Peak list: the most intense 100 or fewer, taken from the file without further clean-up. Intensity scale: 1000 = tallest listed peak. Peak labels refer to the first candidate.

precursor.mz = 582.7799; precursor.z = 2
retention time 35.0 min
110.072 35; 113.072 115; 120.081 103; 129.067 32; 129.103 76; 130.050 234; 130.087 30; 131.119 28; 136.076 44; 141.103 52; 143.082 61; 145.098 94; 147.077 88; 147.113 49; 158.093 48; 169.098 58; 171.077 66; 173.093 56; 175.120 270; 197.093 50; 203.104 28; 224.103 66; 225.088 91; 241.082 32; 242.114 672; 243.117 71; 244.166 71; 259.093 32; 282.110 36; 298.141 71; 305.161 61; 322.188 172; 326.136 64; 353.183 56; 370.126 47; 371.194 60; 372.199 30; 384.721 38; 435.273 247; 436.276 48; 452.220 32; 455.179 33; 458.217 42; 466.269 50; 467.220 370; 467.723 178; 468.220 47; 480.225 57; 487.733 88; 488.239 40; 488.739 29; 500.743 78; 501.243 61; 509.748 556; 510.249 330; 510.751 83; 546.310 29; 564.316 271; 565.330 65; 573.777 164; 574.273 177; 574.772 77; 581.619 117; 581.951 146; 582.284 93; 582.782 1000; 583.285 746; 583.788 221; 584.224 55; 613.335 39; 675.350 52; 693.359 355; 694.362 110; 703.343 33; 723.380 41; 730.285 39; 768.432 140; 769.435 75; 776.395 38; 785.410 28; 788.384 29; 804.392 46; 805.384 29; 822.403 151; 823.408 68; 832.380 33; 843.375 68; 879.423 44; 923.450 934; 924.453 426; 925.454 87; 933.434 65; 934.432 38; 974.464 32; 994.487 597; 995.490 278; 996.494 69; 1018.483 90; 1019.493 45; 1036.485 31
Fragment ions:
582.78  prec 2+
923.45  y7
583.29  prec 2+ iso1
242.11  b2
994.49  y8
924.45  y7 iso1
693.36  y5
995.49  y8 iso1
564.32  y4
175.12  y1
435.27  y3
583.79  prec 2+ iso2
574.27  prec-NH3 2+
322.19  y2
573.78  prec-H2O 2+
822.40  y6
694.36  y5 iso1
120.08  immonium F
145.10  AT-CO internal
225.09  b2-NH3
925.45  y7 iso2
574.77  prec-NH3 2+ iso1
243.12  b2 iso1
996.49  y8 iso2
823.41  y6 iso1
843.38  b7
171.08  b1
224.10  b2-H2O
326.14  b3-NH3
143.08  a1
305.16  y2-NH3
173.09  AT internal
675.35  y5-H2O
436.28  y3 iso1
158.09  y1-NH3
804.39  y6-H2O
730.29  b6
455.18  b4-NH3
259.09  EE internal
241.08  EE-H2O internal
546.31  y4-H2O
Possible identities:
  (ac)-QATEEELFR - 0.99
Mods: acetylation on the N-terminus | Molecular formula: C50H77N13O19 | Theoretical neutral mass: 1163.5459 Da | Backbone bonds with an ion: 8 of 8 | Source protein: Probable imidazolonepropionase (AMDHD1, Q96NU7) | Position in protein: 128-136 | Taxon: Homo sapiens | Precursor neutral mass: 1163.545 Da

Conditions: The sample is from Homo sapiens. Proteolytic enzyme: trypsin. Fragmentation method: HCD.